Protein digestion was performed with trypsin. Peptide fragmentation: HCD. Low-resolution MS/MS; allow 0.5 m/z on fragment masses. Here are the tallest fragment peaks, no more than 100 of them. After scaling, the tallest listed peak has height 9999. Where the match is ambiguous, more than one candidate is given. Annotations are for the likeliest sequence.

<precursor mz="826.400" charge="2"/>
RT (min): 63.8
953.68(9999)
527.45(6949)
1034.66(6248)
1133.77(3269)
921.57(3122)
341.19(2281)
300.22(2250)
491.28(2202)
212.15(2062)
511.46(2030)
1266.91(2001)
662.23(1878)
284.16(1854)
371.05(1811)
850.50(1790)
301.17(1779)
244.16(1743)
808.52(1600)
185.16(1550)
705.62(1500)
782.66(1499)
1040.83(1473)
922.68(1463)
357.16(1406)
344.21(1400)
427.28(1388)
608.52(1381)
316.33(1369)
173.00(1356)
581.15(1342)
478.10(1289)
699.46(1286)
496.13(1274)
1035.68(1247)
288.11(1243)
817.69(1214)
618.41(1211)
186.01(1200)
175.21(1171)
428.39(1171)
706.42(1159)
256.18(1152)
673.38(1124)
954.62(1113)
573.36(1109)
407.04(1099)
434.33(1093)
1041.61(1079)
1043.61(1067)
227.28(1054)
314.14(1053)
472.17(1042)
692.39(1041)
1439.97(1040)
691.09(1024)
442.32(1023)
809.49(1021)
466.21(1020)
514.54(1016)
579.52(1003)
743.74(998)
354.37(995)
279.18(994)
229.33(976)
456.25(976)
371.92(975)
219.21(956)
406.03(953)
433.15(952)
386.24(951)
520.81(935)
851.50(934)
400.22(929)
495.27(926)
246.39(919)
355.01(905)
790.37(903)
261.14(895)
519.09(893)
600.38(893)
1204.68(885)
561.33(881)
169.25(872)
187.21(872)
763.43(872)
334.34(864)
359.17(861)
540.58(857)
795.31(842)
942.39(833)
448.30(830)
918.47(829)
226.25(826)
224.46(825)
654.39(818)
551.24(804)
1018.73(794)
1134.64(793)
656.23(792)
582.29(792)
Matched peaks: 261.14 (y2) | 448.30 (b5) | 491.28 (y4 or a6) | 561.33 (y5-NH3) | 600.38 (b7-H2O) | 618.41 (b7) | 692.39 (y6) | 763.43 (y7) | 817.69 (precursor-H2O++) | 850.50 (y8) | 851.50 (y8 iso1) | 921.57 (y9) | 922.68 (y9 iso1) | 1034.66 (y10) | 1035.68 (y10 iso1) | 1133.77 (y11) | 1134.64 (y11 iso1) | 1204.68 (y12)
Proposed sequence: GGADFAVLASANSTENK (0.99)
Modified residues: none
Backbone bonds with an ion: 8 of 16
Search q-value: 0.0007
Protein's organism: Deinococcus radiodurans
Neutral mass: 1650.785 Da
Residues the ladder does not order: G1-F5, N12-E15, N16-K17